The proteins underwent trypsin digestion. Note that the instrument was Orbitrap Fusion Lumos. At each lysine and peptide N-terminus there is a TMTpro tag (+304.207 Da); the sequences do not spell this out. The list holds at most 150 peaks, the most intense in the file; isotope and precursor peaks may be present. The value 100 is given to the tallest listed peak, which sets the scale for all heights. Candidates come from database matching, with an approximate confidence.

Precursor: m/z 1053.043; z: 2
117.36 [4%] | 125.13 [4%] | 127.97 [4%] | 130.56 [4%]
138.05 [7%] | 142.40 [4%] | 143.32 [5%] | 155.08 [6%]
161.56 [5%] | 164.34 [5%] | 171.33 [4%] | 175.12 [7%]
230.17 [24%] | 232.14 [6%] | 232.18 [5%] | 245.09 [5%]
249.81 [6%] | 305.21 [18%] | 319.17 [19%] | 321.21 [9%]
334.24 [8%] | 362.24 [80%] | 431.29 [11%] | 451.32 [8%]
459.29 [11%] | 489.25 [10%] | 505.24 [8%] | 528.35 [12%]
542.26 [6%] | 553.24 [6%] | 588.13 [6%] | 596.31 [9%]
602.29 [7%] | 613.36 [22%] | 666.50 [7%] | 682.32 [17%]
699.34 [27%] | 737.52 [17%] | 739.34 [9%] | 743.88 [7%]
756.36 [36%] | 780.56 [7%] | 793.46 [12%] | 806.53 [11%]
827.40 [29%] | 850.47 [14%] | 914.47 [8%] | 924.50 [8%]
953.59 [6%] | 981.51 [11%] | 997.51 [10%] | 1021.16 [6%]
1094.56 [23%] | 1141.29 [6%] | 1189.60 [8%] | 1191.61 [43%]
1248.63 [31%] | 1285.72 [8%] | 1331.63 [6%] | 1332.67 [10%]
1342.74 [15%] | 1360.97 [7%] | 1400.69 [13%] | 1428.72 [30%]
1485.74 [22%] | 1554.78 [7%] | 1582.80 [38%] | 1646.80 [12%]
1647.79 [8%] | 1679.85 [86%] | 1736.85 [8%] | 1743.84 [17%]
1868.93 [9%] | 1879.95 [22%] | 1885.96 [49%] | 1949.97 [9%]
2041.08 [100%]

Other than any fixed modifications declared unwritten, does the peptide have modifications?
The answer is yes: oxidation on M6.

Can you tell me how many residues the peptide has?
Peptide length = 20 residues.

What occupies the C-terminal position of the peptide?
Arginine [R].

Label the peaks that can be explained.
y1 +R (175.12) | y2 +G (232.14) | y3 +S (319.17) | y5 +GE (505.24) | y6 +P (602.29) | y7 +P (699.34) | y8 +G (756.36) | y9 +A (827.40) | y11 +GL (997.51) | y12 +P (1094.56) | y13 +P (1191.61) | y13++ (596.31) | y14 +G (1248.63) | y18 (1646.80) | y19 +P (1743.84) | b1 +G (362.24) | b2 +P (459.29) | b4 +PG (613.36) | b7 +PM[Oxidation]G (914.47) | y7-NH3 (682.32) | y8-NH3 (739.34) | y16-CH4SO (1428.72) | y17-CH4SO (1485.74) | y18-CH4SO (1582.80) | y19-CH4SO (1679.85) | b7-CH4SO (850.47) | b12-CH4SO (1285.72) | b13-CH4SO (1342.74) | a1 (334.24) | a2 (431.29) | a3 (528.35) | internal-PPGPM[Oxidation]G (553.24) | intact tag (305.21) | y18 iso1 (1647.79)

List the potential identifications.
GPPGPM[Oxidation]GPPGLAGPPGESGR
Confidence: almost certain
Competing matches: none

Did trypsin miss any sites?
None present.